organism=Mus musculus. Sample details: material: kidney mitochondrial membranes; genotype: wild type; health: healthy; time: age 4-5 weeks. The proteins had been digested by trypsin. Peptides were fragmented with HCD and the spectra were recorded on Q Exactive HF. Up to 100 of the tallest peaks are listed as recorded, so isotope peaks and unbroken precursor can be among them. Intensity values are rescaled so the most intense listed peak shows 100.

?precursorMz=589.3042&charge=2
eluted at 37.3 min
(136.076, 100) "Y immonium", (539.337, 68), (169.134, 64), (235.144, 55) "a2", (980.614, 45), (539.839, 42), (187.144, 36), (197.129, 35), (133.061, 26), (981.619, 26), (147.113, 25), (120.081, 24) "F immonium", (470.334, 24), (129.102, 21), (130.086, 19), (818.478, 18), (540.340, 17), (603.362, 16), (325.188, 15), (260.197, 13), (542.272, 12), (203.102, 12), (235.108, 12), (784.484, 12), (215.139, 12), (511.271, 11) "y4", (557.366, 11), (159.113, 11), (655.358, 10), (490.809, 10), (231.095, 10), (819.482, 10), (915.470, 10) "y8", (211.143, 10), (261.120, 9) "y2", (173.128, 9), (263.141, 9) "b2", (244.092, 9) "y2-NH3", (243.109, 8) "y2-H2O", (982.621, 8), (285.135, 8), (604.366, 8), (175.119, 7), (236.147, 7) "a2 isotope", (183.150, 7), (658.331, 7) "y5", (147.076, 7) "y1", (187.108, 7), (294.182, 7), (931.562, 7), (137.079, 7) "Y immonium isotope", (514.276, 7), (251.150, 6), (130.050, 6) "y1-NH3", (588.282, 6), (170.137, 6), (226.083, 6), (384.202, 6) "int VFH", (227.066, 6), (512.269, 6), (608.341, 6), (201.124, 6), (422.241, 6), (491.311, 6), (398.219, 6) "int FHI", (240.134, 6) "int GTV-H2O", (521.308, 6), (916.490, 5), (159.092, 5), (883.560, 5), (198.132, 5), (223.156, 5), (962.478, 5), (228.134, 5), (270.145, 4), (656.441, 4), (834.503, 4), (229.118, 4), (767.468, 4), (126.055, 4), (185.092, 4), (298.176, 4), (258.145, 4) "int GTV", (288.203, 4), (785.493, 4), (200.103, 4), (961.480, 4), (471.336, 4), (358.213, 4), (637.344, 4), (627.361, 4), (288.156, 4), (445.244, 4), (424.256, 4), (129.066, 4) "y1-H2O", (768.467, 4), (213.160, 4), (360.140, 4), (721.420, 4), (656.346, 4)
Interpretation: VYGTVFHINQ (55%)
Observed mass: 1176.594 Da